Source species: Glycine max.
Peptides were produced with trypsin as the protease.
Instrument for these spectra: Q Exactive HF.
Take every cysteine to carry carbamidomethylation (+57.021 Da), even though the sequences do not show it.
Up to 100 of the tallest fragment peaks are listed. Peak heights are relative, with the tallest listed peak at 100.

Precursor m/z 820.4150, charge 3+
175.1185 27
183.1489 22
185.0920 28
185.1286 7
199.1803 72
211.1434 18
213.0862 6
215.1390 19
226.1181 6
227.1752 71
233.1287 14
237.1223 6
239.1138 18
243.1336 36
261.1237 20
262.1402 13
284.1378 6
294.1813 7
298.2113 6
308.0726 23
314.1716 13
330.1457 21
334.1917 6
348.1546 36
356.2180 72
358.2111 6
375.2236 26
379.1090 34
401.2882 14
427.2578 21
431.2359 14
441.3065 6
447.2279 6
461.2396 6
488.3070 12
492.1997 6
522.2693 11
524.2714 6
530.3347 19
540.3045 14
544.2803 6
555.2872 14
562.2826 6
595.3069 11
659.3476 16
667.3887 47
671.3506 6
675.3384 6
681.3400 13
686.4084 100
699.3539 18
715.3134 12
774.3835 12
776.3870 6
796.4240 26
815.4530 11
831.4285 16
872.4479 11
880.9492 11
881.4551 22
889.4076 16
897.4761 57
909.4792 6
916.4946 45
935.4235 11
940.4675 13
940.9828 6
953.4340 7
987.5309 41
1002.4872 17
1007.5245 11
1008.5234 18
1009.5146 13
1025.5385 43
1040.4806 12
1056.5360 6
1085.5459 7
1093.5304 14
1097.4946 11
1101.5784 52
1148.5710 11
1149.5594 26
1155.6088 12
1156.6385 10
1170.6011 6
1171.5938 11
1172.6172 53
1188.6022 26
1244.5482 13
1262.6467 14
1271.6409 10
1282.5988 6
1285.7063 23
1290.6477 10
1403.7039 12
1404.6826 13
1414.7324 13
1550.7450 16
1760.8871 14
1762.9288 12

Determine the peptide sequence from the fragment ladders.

The precursor appears at m/z 820.4150 with charge 3+; its neutral mass is 2458.223 Da.

For the y series, read from the C-terminus and start from water plus a proton (19.018):
y1 175.1185: +156.1007 = R
y3 401.2882: +226.1697 = perhaps L/I + L/I
y4 530.3347: +129.0465 = E
y5 667.3887: +137.0540 = H
y6 796.4240: +129.0353 = E
y7 897.4761: +101.0521 = T
y8 1025.5385: +128.0624 = Q
y9 1188.6022: +163.0637 = Y
y11 1403.7039: +215.1017 = a gap (could be N + T, or Q + S, in either order)
From the final y ion to the full peptide (MH+): 1055.53 = a gap, left open

The b ions, taken from the N-terminus, build up from a proton (1.007):
b2 185.0920: +184.0847 = a gap (could be P + S, in either order)
b3 348.1546: +163.0626 = Y
b4 461.2396: +113.0850 = L/I
b5 562.2826: +101.0430 = T
b6 699.3539: +137.0713 = H
b8 909.4792: +210.1253 = a gap (could be L/I + P, in either order)
b9 1056.5360: +147.0568 = F
b11 1271.6409: +215.1049 = a gap (could be N + T, or Q + S, in either order)

These singly charged ions give only part of the sequence: <gap 184.0847>YLTH<gap 210.1253>F<gap 215.1049>YQTEHE<gap 226.1697>R. L is written for L/I.

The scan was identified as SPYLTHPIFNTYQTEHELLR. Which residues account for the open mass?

SP weighs 184.085, for the gap of 184.0847.
PI weighs 210.137, for the gap of 210.1253.
NT weighs 215.091, for the gap of 215.1049.
LL weighs 226.168, for the gap of 226.1697.
The peptide's calculated mass is 2458.228 Da.

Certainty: 99%
Interpreted peaks: 175.1185 y(1), 185.0920 b(2), 330.1457 b(3)-18, 334.1917 y(5)^2, 348.1546 b(3), 356.2180 internal-ELL, 358.2111 internal-PIF, 401.2882 y(3), 461.2396 b(4), 530.3347 y(4), 544.2803 b(5)-18, 562.2826 b(5), 667.3887 y(5), 671.3506 a(6), 681.3400 b(6)-18, 699.3539 b(6), 796.4240 y(6), 872.4479 y(14)-17^2, 880.9492 y(14)^2, 881.4551 y(14)^2 isotope, 897.4761 y(7), 909.4792 b(8), 940.4675 y(15)-18^2, 940.9828 y(15)-17^2, 1007.5245 y(8)-18, 1008.5234 y(8)-17, 1025.5385 y(8), 1056.5360 b(9), 1170.6011 b(10), 1171.5938 y(9)-17, 1188.6022 y(9), 1271.6409 b(11), 1403.7039 y(11), 1550.7450 y(12), 1760.8871 y(14)